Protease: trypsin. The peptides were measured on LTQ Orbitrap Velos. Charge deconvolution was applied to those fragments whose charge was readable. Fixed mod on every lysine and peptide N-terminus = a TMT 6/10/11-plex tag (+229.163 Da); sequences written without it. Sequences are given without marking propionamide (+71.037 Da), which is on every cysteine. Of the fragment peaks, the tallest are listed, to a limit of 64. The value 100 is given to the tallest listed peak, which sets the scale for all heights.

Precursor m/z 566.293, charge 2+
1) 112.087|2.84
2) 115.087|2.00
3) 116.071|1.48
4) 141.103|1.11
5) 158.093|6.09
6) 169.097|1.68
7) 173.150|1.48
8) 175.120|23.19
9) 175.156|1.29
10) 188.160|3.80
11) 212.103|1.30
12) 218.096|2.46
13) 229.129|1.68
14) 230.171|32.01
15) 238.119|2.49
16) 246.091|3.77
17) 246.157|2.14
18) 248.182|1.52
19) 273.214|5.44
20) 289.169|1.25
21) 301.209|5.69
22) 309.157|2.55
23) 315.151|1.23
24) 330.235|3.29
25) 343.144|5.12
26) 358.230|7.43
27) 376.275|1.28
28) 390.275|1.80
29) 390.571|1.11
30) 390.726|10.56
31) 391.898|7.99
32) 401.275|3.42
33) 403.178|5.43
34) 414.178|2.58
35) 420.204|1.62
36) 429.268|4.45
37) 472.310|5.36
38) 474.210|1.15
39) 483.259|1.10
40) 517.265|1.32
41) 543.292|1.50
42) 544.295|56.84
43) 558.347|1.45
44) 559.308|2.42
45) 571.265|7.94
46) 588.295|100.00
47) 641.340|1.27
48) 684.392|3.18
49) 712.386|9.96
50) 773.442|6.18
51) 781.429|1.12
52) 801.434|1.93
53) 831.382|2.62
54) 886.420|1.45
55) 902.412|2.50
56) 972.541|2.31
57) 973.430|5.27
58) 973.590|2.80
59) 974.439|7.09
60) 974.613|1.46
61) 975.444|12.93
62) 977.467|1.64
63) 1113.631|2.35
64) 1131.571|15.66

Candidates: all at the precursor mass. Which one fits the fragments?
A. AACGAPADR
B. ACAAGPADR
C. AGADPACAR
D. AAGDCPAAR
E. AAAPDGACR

C
Looking at matched b and y ions, we get 3 for A, 3 for B, 10 for C, 8 for D and 5 for E.

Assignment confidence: confident, 99%
Peak assignments: y1 = 175.120, y2 = 246.157, y3 = 420.204, y5 = 588.295, y8 = 831.382, b1 = 301.209, b2 = 358.230, b3 = 429.268, b4 = 544.295, b6 = 712.386, y1-NH3 = 158.093, y2-NH3 = 229.129, y3-NH3 = 403.178, y4-NH3 = 474.210, y5-NH3 = 571.265, a1 = 273.214, a2 = 330.235, a3 = 401.275, a6 = 684.392, int. PA-CO = 141.103, int. PA = 169.097, int. AC-CO = 218.096, int. AC = 246.091, int. PAC = 343.144, imm. R-NH3 = 112.087, whole tag = 230.171